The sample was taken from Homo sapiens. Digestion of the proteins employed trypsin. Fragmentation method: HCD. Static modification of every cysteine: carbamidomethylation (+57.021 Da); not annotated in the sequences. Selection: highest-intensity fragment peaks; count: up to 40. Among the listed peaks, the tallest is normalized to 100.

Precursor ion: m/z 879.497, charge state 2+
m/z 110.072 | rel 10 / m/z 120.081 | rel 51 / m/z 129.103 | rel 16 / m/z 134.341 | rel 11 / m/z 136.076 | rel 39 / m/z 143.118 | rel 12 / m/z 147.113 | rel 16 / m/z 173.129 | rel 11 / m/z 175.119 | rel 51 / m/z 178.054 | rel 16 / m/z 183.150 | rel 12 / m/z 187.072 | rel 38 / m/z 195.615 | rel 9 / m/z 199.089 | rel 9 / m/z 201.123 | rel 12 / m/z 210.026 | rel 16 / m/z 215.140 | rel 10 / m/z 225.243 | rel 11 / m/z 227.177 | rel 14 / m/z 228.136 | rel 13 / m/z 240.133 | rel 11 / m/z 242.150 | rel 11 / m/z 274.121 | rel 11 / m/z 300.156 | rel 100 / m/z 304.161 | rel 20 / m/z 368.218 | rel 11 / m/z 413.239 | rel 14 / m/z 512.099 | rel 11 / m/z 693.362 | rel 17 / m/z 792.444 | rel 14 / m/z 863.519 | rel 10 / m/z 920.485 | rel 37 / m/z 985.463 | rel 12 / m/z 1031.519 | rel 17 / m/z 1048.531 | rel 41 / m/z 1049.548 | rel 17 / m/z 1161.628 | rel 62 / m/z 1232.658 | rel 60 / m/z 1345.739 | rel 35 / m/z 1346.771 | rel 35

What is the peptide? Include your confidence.
GELLLALQQVFLEER, near certain

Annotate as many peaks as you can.
120.081 F immonium
175.119 y1
187.072 b2
227.177 internal LL
228.136 internal QV
242.150 internal LQ
300.156 b3
304.161 y2
413.239 b4
693.362 y5
920.485 y7
1031.519 y8-NH3
1048.531 y8
1161.628 y9
1232.658 y10
1345.739 y11